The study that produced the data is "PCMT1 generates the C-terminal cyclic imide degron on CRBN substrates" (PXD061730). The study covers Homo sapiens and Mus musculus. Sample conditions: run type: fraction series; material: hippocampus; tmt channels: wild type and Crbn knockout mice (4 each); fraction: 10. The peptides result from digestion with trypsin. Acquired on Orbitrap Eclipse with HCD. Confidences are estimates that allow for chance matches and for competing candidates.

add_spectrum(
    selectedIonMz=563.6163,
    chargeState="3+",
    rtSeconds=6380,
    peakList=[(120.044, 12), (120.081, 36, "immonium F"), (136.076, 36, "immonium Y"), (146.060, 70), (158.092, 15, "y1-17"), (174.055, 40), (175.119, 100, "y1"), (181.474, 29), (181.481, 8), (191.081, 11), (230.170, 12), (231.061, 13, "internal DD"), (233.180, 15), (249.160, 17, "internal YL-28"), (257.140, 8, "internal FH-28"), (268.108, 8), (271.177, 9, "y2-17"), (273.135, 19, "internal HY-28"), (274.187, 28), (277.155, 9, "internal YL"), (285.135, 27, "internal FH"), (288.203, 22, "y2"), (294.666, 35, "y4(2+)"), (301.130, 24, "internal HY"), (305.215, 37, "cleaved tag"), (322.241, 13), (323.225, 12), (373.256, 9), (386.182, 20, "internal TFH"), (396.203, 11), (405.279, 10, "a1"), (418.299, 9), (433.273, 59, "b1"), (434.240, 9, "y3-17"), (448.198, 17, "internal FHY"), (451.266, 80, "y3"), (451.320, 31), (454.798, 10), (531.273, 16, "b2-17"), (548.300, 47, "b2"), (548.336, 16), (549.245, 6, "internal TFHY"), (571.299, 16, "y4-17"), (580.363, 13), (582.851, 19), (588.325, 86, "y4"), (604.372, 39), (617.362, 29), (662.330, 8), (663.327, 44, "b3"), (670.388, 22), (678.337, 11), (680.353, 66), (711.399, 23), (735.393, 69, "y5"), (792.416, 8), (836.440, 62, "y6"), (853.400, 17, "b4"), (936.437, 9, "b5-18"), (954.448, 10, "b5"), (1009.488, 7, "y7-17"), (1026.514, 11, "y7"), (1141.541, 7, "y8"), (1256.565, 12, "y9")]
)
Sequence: (+304.21)-QDDW(+3.99)TFHYLR, probability 90%
Mods: a TMTpro tag on the N-terminus and oxidation to kynurenine on W4 | Formula: C71[13C]7H110N18[15N]2O22 | Theoretical neutral mass: 1687.8279 Da | Precursor mass error: -0.5 ppm | Share of listed intensity explained: 64% | Source protein: NADH dehydrogenase [ubiquinone] 1 alpha subcomplex subunit 10, mitochondrial (Ndufa10, Q99LC3) | Location: 286-295 | Taxon: Mus musculus | Observed mass: 1687.827 Da | Order not shown by the fragments: none